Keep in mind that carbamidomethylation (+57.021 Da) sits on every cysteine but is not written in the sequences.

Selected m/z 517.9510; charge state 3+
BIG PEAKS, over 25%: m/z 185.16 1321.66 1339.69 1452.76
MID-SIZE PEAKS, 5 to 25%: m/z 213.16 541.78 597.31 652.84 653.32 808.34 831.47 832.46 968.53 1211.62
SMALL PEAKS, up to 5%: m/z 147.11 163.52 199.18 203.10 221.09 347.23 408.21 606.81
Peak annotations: 1321.66 is y11-H2O, 1452.76 is y12, 1339.69 is y11, 185.16 is a2, 1211.62 is y10, 213.16 is b2, 968.53 is y8, 831.47 is y7, 597.31 is y10-H2O++, 147.11 is y1, 347.23 is y3
Proposed sequence: VLQENHELIETVK
How sure: very high, 99%
PTMs: none | Theoretical neutral mass: 1550.8304 Da | Intensity explained: 86% | Species: Drosophila melanogaster | Order not shown by the fragments: E4-N5, E7-E10, T11-V12

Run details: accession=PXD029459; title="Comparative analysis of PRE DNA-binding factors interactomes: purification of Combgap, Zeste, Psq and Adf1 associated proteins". Species sampled: Drosophila melanogaster. Enzyme: trypsin. The mass spectrometer was Orbitrap Fusion Lumos.